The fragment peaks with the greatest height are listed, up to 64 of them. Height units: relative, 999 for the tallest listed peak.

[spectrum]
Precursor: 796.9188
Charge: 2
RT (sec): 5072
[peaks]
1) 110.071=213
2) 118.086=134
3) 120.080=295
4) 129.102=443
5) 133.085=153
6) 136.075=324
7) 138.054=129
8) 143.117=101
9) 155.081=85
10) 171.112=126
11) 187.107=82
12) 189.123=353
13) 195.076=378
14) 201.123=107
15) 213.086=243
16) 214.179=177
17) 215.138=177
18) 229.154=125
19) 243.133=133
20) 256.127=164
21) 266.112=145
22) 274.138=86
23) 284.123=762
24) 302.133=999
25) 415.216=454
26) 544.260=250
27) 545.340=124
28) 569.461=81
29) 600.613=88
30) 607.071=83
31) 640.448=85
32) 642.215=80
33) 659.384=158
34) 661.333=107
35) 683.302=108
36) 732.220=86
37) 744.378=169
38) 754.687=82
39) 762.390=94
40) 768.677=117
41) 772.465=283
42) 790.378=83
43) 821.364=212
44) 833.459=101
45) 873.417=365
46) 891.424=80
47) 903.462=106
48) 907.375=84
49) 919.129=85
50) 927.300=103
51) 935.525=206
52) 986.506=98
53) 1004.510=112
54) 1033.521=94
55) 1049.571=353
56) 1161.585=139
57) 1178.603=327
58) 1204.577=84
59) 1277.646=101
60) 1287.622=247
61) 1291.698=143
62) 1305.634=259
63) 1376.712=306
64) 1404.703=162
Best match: (ac)-TSALENYINRTVAV
Chance of being right: 99%
Alternative assignments: n/a
Chemical formula: C69H113N19O24
Calculated monoisotopic mass: 1591.8206 Da
Intensity explained: 59%
Cleavages seen: 11 of 13
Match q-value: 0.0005
Species: Homo sapiens
Measured neutral mass: 1591.823 Da
Stretches of unproven order: T1-A3
Peaks accounted for:
b_3: 302.133
b_3-H2O: 284.123
b_4: 415.216
y_2: 189.123
y_9: 1049.571
y_10: 1178.603
immonium Y: 136.075
a_12: 1376.712
y_7: 772.465
b_11: 1305.634
b_5: 544.260
b_11-H2O: 1287.622
b_2-H2O: 213.086
b_7: 821.364
y_8: 935.525
int LE-CO: 215.138
b_12: 1404.703
y_6: 659.384
y_11: 1291.698
y_10-NH3: 1161.585
y_1: 118.086
int LE: 243.133
y_2-H2O: 171.112
y_5: 545.340
int TV: 201.123
a_11: 1277.646
a_3: 274.138
b_10: 1204.577

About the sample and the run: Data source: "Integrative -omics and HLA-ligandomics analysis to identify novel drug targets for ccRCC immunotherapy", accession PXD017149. The sample is from Homo sapiens. Sample conditions: material: tumor tissue; clinical group: clear cell renal cell carcinoma; extract: HLA class II peptides (Tü39 and L243 immunoprecipitation). No protease was added before measurement. Instrument = LTQ Orbitrap; fragmentation = HCD.